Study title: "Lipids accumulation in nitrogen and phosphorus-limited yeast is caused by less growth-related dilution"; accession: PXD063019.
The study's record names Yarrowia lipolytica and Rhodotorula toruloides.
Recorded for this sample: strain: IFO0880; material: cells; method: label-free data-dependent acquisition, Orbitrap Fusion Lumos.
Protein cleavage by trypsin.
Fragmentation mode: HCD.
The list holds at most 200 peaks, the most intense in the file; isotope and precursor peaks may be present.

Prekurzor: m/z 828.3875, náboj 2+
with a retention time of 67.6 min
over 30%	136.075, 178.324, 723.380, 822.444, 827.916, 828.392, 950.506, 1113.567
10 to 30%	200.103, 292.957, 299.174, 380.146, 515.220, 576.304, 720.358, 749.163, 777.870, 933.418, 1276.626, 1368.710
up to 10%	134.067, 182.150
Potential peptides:
1. TDYYYQVFSADRK (99%)
Molecular formula: C76H106N18O24
Monoisotopic mass: 1654.7627 Da
Matched intensity: 74%
Backbone bonds with an ion: 8 of 12
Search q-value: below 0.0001
Species: Rhodotorula toruloides
Observed mass: 1654.760 Da
Peptide ends: one end was not made by the enzyme
Residues the ladder does not order: S9-K13
Peaks accounted for:
* 828.392 = p^2
* 1113.567 = y9
* 136.075 = Y immonium
* 950.506 = y8
* 723.380 = y6
* 822.444 = y7
* 380.146 = b3
* 1276.626 = y10
* 720.358 = y11^2
* 576.304 = y5
* 777.870 = y12^2
* 933.418 = b7